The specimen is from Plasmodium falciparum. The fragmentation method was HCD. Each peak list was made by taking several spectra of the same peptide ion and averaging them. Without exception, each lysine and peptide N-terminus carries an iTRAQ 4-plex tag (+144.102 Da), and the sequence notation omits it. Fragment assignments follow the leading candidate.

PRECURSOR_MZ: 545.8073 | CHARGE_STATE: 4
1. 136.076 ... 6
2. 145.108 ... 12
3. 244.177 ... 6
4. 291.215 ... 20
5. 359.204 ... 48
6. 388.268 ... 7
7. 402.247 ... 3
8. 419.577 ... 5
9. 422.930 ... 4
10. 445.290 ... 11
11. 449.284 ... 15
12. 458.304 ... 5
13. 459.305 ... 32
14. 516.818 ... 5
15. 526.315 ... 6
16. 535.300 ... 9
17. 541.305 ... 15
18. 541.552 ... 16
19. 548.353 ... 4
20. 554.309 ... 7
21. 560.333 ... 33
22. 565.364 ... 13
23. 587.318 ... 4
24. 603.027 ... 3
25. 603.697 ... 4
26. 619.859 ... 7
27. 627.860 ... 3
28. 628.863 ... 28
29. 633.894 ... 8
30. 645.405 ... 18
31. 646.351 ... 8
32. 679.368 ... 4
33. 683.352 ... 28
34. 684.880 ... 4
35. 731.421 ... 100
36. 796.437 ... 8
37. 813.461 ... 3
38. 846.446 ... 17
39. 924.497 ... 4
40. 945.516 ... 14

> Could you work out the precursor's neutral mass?
Applying (m/z − 1.00728) × 4 yields 2179.200 Da.

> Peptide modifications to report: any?
Negative.

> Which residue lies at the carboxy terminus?
Lysine [K].

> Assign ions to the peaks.
- 291.215: y1
- 449.284: y3
- 548.353: y4
- 645.405: y5
- 459.305: y6^2
- 516.818: y7^2
- 560.333: y8^2
- 628.863: y9^2
- 419.577: y9^3
- 646.351: y14^3
- 244.177: b1
- 554.309: b3
- 683.352: b4
- 796.437: b5
- 924.497: b6
- 619.859: y9-H2O^2
- 526.315: a3
- 541.305: precursor-H2O^4
- 541.552: precursor-NH3^4
- 136.076: imm Y
- 145.108: whole tag

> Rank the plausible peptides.
  VFYELQHSDKPVGTK | 99%

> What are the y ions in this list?
y1, y3, y4, y5, y6, y7, y8, y9 and y14.